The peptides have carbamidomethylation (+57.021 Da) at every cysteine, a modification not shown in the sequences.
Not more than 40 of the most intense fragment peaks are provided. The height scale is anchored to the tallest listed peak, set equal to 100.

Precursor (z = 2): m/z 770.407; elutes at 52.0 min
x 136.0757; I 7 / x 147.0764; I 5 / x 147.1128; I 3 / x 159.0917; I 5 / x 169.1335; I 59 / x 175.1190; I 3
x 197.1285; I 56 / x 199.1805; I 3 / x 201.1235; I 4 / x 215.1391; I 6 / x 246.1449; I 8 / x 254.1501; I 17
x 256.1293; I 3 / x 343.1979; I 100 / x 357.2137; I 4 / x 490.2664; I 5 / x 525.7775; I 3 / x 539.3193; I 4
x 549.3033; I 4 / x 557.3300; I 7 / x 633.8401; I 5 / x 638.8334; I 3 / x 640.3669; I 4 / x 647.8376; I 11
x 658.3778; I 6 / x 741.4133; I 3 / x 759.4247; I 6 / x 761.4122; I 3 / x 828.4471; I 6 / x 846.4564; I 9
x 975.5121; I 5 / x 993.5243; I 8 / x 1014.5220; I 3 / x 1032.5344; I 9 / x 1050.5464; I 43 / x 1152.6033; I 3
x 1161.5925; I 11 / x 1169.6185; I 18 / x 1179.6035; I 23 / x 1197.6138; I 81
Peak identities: 147.0764 -> y2 | 246.1449 -> y3 | 343.1979 -> y4 | 490.2664 -> y5 | 357.2137 -> b3 | 557.3300 -> b5 | 658.3778 -> b6 | 759.4247 -> b7 | 846.4564 -> b8 | 993.5243 -> b9 | 1050.5464 -> b10 | 525.7775 -> b10++ | 1197.6138 -> b11 | 647.8376 -> b12++ | 539.3193 -> b5-H2O | 640.3669 -> b6-H2O | 741.4133 -> b7-H2O | 828.4471 -> b8-H2O | 975.5121 -> b9-H2O | 1032.5344 -> b10-H2O | 1179.6035 -> b11-H2O | 638.8334 -> b12-H2O++ | 1169.6185 -> a11 | 169.1335 -> internal-PV-CO | 197.1285 -> internal-PV | 201.1235 -> internal-SL | 215.1391 -> internal-LT | 254.1501 -> internal-PVG
Candidates:
1) KLDSLTTSFGFPVGA, probability 0.99
Bonds covered: 10 of 14 | Protein match: Trifunctional enzyme subunit alpha, mitochondrial (HADHA, P40939) | Residues: 570-584 | Termini: one end was not made by the enzyme | Residues whose order the peaks leave open: K1-D3, S4-L5, G14-A15

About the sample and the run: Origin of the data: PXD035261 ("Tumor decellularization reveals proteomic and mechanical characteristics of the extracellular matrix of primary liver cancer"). Biological source: Homo sapiens. Proteins were cut into peptides with trypsin. Peptides were fragmented with HCD and the spectra were recorded on Orbitrap Fusion Lumos.